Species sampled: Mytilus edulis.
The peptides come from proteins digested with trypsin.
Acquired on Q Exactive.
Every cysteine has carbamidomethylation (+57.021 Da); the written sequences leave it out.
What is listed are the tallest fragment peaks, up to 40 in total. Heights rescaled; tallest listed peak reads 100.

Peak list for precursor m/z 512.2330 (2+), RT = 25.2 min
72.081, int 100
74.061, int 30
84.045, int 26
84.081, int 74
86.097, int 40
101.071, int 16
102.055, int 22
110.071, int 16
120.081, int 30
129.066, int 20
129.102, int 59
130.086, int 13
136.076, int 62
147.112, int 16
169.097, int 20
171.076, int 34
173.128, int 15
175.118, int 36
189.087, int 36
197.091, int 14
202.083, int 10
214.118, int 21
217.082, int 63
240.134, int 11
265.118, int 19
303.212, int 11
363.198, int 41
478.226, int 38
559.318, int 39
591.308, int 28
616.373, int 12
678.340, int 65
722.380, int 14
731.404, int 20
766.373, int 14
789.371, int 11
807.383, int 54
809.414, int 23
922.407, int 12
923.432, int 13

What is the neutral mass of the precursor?
1022.451 Da, where the mass equals 2 times (m/z − 1.00728).

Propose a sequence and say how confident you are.
TDESLDSTR
Estimated confidence: 0.99
Other possibilities: none close

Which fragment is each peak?
74.061: a1, 84.045: immonium E-H2O, 86.097: immonium L/I, 102.055: immonium E, 175.118: y1, 189.087: a2, 217.082: b2, 363.198: y3, 478.226: y4, 591.308: y5, 678.340: y6, 789.371: y7-H2O, 807.383: y7, 922.407: y8

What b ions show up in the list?
b2.

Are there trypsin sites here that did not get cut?
Missed cleavages: none.